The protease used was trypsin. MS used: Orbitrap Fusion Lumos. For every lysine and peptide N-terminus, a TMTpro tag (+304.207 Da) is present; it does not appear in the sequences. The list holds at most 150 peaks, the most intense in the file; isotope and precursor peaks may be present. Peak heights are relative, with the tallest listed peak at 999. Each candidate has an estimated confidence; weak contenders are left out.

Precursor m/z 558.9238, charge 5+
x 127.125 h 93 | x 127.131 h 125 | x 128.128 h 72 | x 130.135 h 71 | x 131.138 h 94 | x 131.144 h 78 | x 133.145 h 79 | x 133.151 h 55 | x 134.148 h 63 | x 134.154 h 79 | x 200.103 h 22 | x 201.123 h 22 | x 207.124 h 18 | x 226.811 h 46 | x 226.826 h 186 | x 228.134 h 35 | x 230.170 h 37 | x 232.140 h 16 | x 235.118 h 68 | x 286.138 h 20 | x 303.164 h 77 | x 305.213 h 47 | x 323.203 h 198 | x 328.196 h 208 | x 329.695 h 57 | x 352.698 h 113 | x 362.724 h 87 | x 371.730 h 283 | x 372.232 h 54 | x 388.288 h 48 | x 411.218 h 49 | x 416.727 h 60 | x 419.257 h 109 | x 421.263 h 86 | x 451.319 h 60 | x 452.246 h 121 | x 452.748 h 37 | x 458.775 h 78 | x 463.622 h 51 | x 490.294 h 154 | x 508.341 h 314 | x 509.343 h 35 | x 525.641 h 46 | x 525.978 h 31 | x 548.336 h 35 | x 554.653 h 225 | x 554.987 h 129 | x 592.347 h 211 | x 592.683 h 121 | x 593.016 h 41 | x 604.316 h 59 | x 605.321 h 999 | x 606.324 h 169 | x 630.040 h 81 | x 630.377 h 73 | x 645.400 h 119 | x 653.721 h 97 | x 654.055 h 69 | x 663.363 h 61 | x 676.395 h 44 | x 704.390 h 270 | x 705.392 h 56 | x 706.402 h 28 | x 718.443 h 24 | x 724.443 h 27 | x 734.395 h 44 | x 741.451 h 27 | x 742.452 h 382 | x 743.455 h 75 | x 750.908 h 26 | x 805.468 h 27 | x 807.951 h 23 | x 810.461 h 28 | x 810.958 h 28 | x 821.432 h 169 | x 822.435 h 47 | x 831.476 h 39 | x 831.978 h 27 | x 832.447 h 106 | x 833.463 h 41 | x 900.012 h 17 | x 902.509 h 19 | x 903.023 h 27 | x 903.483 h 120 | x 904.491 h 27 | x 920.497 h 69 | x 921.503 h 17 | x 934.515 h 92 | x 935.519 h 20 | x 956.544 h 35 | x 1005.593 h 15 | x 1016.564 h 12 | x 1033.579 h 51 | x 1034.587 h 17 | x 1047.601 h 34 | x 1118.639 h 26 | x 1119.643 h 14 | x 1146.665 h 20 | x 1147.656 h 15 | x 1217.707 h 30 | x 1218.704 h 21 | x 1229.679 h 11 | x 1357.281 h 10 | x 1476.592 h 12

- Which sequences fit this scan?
  NADVQAIISADKDVPHGK
ID confidence: 99%

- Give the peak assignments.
  451.319 y1 | 508.341 y2 | 645.400 y3 | 323.203 y3 2+ | 742.452 y4 | 371.730 y4 2+ | 421.263 y5 2+ | 956.544 y6 | 463.622 y7 3+ | 525.641 y9 3+ | 831.476 y10 2+ | 554.653 y10 3+ | 592.347 y11 3+ | 630.040 y12 3+ | 653.721 y13 3+ | 419.257 b1 | 490.294 b2 | 605.321 b3 | 704.390 b4 | 832.447 b5 | 903.483 b6 | 1016.564 b7 | 724.443 y4-H2O | 676.395 a4 | 200.103 int(QA) | 201.123 int(IS) | 207.124 int(PH-CO) | 228.134 int(VQ) | 235.118 int(PH) | 286.138 int(ADV) | 548.336 int(DK) | 663.363 int(DKD) | 706.402 int(SADK) | 734.395 int(ADKD) | 305.213 cleaved tag | 127.125 reporter | 127.131 reporter | 128.128 reporter | 130.135 reporter | 131.138 reporter | 131.144 reporter | 133.145 reporter | 133.151 reporter | 134.148 reporter | 134.154 reporter | 372.232 y4 2+ isotope | 509.343 y2 isotope | 525.978 y9 3+ isotope | 554.987 y10 3+ isotope | 592.683 y11 3+ isotope | 593.016 y11 3+ 2nd isotope | 606.324 b3 isotope | 630.377 y12 3+ isotope | 654.055 y13 3+ isotope | 705.392 b4 isotope | 743.455 y4 isotope | 831.978 y10 2+ isotope | 904.491 b6 isotope